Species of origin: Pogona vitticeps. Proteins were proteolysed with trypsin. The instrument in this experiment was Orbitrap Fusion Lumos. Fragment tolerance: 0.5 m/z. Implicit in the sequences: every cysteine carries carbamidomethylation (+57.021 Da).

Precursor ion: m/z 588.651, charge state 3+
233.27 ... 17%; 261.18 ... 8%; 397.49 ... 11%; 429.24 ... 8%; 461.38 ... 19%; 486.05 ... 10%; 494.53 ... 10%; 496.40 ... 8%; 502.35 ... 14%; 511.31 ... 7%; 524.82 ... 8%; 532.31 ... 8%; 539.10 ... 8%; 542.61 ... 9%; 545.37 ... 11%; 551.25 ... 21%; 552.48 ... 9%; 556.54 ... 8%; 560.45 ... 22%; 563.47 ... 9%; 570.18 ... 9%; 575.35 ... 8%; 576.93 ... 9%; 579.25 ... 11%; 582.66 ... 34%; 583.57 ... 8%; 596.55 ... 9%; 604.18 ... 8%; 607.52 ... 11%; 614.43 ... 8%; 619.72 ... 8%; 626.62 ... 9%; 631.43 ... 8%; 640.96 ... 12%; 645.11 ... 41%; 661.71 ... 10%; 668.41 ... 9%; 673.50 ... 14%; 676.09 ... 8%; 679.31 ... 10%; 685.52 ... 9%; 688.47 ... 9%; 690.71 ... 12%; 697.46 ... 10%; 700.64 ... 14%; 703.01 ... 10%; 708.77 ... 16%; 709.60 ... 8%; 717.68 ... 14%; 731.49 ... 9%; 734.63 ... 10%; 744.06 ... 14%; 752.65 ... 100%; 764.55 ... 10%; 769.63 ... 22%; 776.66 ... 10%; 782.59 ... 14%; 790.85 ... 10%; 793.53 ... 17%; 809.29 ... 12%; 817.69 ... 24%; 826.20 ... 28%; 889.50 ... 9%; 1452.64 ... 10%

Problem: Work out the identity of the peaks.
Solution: y4 = 461.38, y5 = 560.45, y6 = 688.47, y8 = 889.50, y12(2+) = 645.11, y13(2+) = 708.77, y14(2+) = 752.65, y15(2+) = 826.20, y15(3+) = 551.25, b2 = 261.18, b10(2+) = 539.10, y11-H2O(2+) = 607.52, b8-H2O(2+) = 429.24, a2 = 233.27, prec-H2O(3+) = 582.66

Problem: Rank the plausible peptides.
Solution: LFSQGQDVSNKVKASR [99%]

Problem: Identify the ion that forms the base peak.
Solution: The ion at m/z 752.65 is y14(2+), corresponding to the last 14 residues (SQGQDVSNKVKASR), charge 2+.

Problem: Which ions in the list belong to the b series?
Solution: b2 and b10.

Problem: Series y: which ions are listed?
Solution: y4, y5, y6, y8, y12, y13, y14 and y15.